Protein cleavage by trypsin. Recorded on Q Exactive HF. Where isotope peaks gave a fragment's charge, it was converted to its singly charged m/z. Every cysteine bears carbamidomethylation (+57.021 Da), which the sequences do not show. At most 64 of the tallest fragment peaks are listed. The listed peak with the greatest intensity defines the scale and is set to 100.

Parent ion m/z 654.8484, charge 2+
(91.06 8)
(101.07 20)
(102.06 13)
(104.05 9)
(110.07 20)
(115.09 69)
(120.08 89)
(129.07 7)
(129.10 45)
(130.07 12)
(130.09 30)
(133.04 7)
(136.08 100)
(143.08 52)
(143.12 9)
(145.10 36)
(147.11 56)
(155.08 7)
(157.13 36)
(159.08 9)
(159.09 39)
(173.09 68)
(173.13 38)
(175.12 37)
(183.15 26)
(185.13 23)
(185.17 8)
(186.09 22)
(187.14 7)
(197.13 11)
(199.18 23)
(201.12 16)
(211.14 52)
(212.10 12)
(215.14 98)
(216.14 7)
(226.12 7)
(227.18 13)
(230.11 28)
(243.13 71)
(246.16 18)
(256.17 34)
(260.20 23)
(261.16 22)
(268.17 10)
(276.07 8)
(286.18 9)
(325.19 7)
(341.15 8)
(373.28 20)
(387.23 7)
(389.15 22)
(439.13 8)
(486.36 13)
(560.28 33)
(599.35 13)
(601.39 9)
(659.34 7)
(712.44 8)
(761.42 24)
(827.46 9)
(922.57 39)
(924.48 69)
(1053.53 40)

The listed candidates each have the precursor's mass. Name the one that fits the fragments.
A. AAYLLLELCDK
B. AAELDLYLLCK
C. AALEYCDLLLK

C

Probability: 99%
Fragment ions:
imm Y 136.08
a2 115.09
y7 924.48
y1 147.11
b2 143.08
y1-H2O 129.10
y8 1053.53
b3 256.17
y1-NH3 130.09
y6 761.42
y2 260.20
CDL internal 389.15
y3 373.28
imm E 102.06
y4 486.36
y5 601.39
YCD internal 439.13
imm C(cam) 133.04